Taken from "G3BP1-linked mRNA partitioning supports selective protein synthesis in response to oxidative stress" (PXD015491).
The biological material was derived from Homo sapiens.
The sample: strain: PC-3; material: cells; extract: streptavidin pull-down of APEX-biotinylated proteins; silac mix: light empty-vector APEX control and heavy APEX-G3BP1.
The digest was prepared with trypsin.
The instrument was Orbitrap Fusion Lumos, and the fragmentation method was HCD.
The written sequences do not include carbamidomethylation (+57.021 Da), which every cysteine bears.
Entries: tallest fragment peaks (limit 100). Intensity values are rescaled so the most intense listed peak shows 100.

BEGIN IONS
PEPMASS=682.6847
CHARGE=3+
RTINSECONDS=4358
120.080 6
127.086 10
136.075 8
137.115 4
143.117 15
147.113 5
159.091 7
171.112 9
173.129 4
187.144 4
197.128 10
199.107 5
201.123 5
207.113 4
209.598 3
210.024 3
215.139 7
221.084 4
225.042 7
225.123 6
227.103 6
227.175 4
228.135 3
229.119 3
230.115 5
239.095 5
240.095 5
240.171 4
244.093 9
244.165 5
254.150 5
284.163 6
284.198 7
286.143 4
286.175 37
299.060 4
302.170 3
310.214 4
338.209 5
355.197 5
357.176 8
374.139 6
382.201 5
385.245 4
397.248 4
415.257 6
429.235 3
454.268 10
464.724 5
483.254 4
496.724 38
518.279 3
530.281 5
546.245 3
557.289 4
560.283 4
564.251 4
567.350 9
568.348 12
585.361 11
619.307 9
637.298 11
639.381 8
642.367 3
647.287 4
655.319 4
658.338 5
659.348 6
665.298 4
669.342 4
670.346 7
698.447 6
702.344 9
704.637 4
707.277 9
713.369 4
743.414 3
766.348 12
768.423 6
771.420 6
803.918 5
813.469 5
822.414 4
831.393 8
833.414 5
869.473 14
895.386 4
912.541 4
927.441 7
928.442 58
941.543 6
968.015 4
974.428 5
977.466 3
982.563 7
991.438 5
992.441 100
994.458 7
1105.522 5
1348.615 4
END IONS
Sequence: AVITSLLDQIPEM(ox)FADTR(+10) - 99%
PTMs: oxidation on M13 and a heavy SILAC label on R18; Molecular formula: C83[13C]6H146N18[15N]4O30S; Theoretical neutral mass: 2045.0379 Da; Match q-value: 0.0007; Protein match: Protein transport protein Sec24C (SEC24C, P53992); Protein positions: 596-613; Protein's organism: Homo sapiens; Precursor neutral mass: 2045.032 Da
What each peak is: 120.080 [F immonium], 143.117 [a2], 171.112 [b2], 284.163 [ITS-18 internal], 284.198 [b3], 286.175 [y2], 302.170 [ITS internal], 357.176 [LDQ internal], 374.139 [PEM(ox) internal], 385.245 [b4], 415.257 [ITSL internal], 429.235 [SLLD internal], 454.268 [b5-18], 464.724 [y8-64^2+], 496.724 [y8^2+], 567.350 [b6-18], 585.361 [b6], 619.307 [y5], 698.447 [b7], 702.344 [y6-64], 766.348 [y6], 813.469 [b8], 822.414 [y14-18^2+], 831.393 [y7-64], 895.386 [y7], 928.442 [y8-64], 941.543 [b9], 974.428 [y8-18], 992.441 [y8], 1105.522 [y9], 1348.615 [y11]